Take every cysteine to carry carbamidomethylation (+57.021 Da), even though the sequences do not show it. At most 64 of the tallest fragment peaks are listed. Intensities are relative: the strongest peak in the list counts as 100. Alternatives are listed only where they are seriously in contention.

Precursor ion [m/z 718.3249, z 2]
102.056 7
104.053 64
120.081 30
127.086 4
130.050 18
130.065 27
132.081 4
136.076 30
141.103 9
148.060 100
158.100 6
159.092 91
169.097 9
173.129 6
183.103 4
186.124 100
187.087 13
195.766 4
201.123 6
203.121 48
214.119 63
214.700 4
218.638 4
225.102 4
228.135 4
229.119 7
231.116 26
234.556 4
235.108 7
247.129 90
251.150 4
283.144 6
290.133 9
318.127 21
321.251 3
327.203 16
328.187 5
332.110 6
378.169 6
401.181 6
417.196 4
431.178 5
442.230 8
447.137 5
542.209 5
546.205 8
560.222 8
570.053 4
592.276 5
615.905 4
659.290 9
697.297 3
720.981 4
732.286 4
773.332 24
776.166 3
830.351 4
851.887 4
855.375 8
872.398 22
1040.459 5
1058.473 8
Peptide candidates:
  NVLDSEDVWMVE (very strong)
Modifications: none; Elemental formula: C62H94N14O23S; Calculated mass: 1434.6337 Da; Precursor mass error: +1.1 ppm; Backbone bonds with an ion: 8 of 11; From protein: Protein disulfide-isomerase A6 (PDIA6, Q15084); Protein positions: 173-184; Organism: Homo sapiens
Annotated peaks:
| m/z | ion |
|---|---|
| 102.056 | immonium E |
| 104.053 | immonium M |
| 130.050 | y1-18 |
| 148.060 | y1 |
| 159.092 | immonium W |
| 186.124 | a2 |
| 203.121 | int MV-28 |
| 214.119 | b2 |
| 229.119 | y2-18 |
| 231.116 | int MV |
| 247.129 | y2 |
| 290.133 | int WM-28 |
| 318.127 | int WM |
| 327.203 | b3 |
| 328.187 | int VLD |
| 332.110 | int DSE |
| 378.169 | y3 |
| 401.181 | int DVW |
| 417.196 | int VWM |
| 431.178 | int SEDV |
| 442.230 | b4 |
| 447.137 | int DSED |
| 773.332 | b7 |
| 855.375 | b8-17 |
| 872.398 | b8 |
| 1040.459 | b9-18 |
| 1058.473 | b9 |

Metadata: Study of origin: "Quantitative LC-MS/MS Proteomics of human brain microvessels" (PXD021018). Material from Homo sapiens was analysed. The sample: material: brain microvessels; extract: tryptic peptides (FASP). Proteolytic enzyme: trypsin. Data were collected with HCD fragmentation on Q Exactive HF.